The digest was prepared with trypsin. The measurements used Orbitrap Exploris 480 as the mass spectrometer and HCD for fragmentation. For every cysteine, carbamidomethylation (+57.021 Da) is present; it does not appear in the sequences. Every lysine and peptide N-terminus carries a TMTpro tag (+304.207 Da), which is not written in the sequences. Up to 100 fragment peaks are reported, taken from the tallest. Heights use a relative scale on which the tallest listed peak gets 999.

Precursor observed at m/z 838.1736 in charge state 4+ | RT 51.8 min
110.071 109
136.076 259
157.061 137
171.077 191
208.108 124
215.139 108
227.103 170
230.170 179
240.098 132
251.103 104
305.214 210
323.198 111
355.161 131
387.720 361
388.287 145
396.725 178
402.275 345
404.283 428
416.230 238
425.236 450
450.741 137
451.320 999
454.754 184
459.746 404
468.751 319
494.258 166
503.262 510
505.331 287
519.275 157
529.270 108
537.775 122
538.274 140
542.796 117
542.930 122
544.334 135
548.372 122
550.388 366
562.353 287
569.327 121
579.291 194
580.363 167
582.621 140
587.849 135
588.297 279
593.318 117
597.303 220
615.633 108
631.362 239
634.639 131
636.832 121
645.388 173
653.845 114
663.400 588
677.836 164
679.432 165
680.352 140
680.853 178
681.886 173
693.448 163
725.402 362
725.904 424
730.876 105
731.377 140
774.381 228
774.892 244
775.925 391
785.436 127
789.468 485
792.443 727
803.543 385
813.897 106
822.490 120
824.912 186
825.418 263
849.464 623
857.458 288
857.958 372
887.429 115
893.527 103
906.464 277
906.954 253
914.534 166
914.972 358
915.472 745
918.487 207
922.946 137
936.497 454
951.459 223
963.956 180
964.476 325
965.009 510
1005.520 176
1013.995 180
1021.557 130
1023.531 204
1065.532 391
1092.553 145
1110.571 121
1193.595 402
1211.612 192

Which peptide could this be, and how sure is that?
VTGTEGSSSTLVDYTSTSSTGGS[Phospho]PVRK [0.95]

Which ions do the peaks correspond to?
y1 451.320, y4 803.543, y4^2 402.275, y7^2 542.796, y8^2 593.318, y9^2 636.832, y10^2 680.352, y11^2 730.876, y13^2 824.912, y15^2 963.956, b1 404.283, b2 505.331, b3 562.353, b4 663.400, b5 792.443, b6 849.464, b7 936.497, b8 1023.531, b9 1110.571, b10 1211.612, y9-H3PO4^2 587.849, y10-H3PO4^2 631.362, y11-H3PO4^2 681.886, y12-H3PO4^2 725.402, y13-H3PO4^2 775.925, y14-H3PO4^2 857.458, y15-H3PO4^2 914.972, b4-H2O 645.388, b7-H2O 918.487, b8-H2O 1005.520, b9-H2O 1092.553, b10-H2O 1193.595, internal TL 215.139, Y immonium 136.076, cleaved tag 305.214, y10^2 M+1 680.853, y12-H3PO4^2 M+1 725.904, y11^2 M+1 731.377, y13^2 M+1 825.418, y14-H3PO4^2 M+1 857.958, y15-H3PO4^2 M+1 915.472

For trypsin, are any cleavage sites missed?
It contains 1, located after R26.

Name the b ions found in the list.
b1, b2, b3, b4, b5, b6, b7, b8, b9 and b10.

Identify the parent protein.
E3 ubiquitin-protein ligase RBBP6 (RBBP6, Q7Z6E9), residues 1255 to 1281.

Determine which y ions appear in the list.
y1, y4, y7, y8, y9, y10, y11, y13 and y15.